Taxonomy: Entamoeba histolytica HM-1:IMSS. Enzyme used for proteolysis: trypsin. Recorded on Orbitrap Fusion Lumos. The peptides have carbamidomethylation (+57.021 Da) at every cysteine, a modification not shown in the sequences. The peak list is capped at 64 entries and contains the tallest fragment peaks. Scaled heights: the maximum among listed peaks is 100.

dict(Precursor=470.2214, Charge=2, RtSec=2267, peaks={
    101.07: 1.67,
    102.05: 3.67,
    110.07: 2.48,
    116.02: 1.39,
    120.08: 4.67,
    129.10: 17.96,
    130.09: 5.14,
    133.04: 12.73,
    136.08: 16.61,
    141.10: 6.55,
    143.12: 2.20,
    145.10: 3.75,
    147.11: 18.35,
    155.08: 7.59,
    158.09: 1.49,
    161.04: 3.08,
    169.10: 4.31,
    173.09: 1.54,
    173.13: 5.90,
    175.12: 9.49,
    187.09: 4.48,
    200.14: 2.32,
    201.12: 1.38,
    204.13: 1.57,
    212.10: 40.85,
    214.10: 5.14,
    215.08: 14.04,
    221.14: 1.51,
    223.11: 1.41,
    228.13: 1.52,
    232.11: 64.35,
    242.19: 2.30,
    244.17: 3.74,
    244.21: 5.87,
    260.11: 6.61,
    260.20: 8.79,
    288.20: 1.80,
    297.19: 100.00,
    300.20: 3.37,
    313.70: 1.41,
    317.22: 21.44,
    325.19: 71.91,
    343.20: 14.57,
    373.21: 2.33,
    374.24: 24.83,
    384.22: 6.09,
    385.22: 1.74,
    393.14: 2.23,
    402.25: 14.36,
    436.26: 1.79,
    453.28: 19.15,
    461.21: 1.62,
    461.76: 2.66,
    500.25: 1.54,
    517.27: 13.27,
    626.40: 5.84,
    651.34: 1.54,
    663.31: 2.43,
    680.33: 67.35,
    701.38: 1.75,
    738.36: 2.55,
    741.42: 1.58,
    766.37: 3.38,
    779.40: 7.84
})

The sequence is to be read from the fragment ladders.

A precursor at m/z 470.2214 with charge 2+ means a neutral mass of 938.428 Da.

Take water plus a proton (19.018) as the start and read the y series from the C-terminus:
y1 175.12: +156.10 = R
y2 288.20: +113.08 = L/I
y3 402.25: +114.05 = N
y4 517.27: +115.02 = D
y5 680.33: +163.06 = Y
y6 779.40: +99.07 = V
Subtract the last y ion from the whole peptide (MH+): 160.04 = C(+57.02)

The matching peptide is CVYDNIR; 938.428 Da is its calculated mass. Note that the steps do not separate L from I.

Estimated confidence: high, 99%
Fragment annotation:
a1 133.04
immonium Y 136.08
y1-NH3 158.09
y1 175.12
a2 232.11
b2 260.11
y2 288.20
y3-NH3 385.22
internal YDN 393.14
y3 402.25
prec-H2O²⁺ 461.21
y4-NH3 500.25
y4 517.27
y5-NH3 663.31
y5 680.33
y6 779.40